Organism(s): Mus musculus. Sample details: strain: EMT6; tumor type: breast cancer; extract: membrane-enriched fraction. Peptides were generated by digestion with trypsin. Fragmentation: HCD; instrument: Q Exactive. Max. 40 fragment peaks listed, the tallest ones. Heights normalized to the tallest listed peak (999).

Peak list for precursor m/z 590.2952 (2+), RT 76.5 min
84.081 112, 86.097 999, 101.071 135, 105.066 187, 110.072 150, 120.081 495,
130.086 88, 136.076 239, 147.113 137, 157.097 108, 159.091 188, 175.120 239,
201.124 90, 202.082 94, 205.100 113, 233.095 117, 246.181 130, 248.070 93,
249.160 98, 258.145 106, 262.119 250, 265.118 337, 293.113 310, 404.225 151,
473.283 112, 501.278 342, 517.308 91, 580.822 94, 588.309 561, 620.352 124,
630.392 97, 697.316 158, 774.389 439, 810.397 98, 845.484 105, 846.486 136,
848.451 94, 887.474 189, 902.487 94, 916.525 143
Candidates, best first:
  EYLWSPSAAR: 0.99
Mods: none
Molecular formula: C54H78N14O16
Precursor mass error: +3.2 ppm
Backbone bonds with an ion: 6 of 9
Observed mass: 1178.576 Da
Order not shown by the fragments: E1-Y2, S7-A9
Peak assignments:
imm(L/I) 86.097
imm(Y) 136.076
imm(W) 159.091
y1 175.120
a2 265.118
b2 293.113
y4 404.225
y5 501.278
y6 588.309
y7 774.389
y8 887.474